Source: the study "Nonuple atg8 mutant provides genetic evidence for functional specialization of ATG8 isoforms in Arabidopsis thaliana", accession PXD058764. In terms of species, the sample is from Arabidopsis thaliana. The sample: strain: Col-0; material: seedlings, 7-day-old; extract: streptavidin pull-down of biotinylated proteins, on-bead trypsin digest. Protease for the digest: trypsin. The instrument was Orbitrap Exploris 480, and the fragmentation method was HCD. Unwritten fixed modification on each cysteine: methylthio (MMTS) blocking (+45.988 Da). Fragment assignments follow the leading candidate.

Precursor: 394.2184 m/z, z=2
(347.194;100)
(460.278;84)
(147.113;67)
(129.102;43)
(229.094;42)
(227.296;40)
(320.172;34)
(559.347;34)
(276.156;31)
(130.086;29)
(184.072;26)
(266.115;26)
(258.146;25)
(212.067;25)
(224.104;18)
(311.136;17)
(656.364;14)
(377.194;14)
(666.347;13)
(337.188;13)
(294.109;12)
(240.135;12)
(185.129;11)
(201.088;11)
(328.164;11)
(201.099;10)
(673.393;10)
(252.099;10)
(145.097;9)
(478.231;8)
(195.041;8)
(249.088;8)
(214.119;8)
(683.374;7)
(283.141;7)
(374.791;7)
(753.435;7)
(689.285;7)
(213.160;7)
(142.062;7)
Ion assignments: y1 at 147.11 | y2 at 276.16 | y3 at 347.19 | y4 at 460.28 | y5 at 559.35 | y6 at 673.39 | b2 at 229.09 | b3 at 328.16 | y1-H2O at 129.10 | y1-NH3 at 130.09 | y2-H2O at 258.15 | y6-NH3 at 656.36 | b2-NH3 at 212.07 | b3-NH3 at 311.14 | a2 at 201.10 | int(LA) at 185.13 | int(AE) at 201.09 | int(VL) at 213.16 | int(NV) at 214.12
Best match: NNVLAEK (confidence 0.99)
Calculated monoisotopic mass: 786.4236 Da | Matched intensity: 66% | Bonds covered: 6 of 6 | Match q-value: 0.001 | Observed mass: 786.422 Da